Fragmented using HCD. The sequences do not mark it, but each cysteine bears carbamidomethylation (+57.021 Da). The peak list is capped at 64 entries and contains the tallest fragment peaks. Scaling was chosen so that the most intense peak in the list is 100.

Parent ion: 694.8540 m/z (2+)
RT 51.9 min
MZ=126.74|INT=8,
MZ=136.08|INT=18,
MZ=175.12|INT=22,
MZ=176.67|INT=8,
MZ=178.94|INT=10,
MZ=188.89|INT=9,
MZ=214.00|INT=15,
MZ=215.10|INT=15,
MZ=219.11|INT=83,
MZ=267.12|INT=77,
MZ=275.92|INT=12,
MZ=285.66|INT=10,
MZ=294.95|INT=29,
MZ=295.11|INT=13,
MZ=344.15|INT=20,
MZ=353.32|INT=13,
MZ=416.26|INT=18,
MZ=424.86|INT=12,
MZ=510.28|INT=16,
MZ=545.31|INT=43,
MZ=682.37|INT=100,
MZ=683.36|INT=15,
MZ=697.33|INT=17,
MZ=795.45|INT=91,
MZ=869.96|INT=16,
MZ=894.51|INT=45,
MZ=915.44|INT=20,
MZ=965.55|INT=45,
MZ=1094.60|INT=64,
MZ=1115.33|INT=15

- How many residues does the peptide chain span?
  The peptide is 11 residues long.

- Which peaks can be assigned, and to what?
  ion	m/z
immonium Y	136.08
y1	175.12
a2	267.12
b2	295.11
y3	416.26
y4	545.31
y5	682.37
y6	795.45
y8	965.55
y9	1094.60

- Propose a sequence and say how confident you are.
  YMEAVIHEIQR, 99%